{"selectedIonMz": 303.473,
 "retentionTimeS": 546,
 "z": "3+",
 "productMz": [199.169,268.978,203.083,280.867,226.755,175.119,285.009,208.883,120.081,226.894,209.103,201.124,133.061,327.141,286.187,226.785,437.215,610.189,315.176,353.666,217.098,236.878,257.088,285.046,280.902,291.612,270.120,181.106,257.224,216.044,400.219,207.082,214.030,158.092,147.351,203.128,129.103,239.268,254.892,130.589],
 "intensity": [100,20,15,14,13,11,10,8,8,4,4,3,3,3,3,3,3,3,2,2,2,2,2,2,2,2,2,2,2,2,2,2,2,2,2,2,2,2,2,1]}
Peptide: MAHELGHN
Confidence in the match: 50%
Not ruled out: none
Measured neutral mass: 907.397 Da
Assigned peaks:
| m/z | ion |
|---|---|
| 133.061 | y(1) |
| 203.083 | b(2) |
| 270.120 | y(2) |
| 327.141 | y(3) |
| 353.666 | y(6)²⁺ |

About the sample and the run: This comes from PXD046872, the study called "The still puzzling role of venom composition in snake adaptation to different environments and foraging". Experimental condition: material: venom (pooled per species); extract: in-solution tryptic digest (FASP); setting: wild-caught, Amazon rainforest. The protease here was trypsin. Spectrometer: Orbitrap Exploris 480.